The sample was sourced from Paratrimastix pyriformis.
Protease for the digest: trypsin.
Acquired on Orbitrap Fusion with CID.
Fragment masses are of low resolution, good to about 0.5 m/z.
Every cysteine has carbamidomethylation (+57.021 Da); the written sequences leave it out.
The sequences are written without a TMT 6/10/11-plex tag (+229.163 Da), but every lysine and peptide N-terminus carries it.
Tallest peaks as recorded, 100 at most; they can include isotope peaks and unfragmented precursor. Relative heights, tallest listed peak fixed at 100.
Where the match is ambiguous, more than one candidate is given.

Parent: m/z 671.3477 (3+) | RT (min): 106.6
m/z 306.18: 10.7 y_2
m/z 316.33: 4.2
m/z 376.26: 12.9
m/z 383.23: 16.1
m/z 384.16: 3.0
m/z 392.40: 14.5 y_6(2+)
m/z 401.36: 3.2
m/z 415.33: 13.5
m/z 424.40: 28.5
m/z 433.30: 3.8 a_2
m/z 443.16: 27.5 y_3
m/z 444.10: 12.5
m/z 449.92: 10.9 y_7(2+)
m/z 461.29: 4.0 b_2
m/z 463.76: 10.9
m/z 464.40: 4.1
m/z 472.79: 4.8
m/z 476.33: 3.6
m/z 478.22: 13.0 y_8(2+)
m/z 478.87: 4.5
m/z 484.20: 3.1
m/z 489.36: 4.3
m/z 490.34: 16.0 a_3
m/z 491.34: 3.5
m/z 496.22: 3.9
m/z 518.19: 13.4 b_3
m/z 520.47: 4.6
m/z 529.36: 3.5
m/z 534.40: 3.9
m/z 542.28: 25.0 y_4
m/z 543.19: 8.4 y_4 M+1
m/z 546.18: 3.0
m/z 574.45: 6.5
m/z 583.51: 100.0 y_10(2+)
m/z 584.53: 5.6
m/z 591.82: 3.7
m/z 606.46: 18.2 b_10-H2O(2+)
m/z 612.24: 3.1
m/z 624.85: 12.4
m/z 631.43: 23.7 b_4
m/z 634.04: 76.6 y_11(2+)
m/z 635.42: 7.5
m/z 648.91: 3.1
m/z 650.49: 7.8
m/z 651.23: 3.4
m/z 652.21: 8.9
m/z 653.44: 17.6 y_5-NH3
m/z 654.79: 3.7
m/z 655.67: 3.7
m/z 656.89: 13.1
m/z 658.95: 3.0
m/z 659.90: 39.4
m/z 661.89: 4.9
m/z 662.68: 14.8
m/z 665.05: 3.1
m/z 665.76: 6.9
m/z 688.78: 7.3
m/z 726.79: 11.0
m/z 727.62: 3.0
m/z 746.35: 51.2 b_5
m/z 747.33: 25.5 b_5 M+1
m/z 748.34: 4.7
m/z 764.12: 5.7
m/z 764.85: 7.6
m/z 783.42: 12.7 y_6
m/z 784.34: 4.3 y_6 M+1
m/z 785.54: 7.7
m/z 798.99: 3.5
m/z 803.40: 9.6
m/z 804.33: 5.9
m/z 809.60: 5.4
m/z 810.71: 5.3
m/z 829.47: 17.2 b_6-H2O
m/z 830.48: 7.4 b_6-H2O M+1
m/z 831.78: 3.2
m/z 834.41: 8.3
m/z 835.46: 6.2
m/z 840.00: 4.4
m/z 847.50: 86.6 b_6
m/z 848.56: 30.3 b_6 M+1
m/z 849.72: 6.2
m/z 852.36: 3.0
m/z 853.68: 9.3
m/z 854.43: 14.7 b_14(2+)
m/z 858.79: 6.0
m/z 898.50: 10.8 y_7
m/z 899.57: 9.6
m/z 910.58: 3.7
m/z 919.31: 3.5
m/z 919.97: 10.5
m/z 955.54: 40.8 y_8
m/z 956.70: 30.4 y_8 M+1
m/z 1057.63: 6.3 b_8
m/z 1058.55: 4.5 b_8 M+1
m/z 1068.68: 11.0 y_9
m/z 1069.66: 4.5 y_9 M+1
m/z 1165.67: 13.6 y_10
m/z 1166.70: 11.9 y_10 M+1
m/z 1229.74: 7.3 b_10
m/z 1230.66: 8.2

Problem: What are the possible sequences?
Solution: {"CAGLDTPLGDLQVHMR": "99%"}

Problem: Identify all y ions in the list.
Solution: y2, y3, y4, y6, y7, y8, y9, y10 and y11.

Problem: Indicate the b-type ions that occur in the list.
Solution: b2, b3, b4, b5, b6, b8, b10 and b14.

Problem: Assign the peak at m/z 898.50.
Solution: The annotation at m/z 898.50 is y_7, which stands for the last 7 residues (DLQVHMR), charge 1+.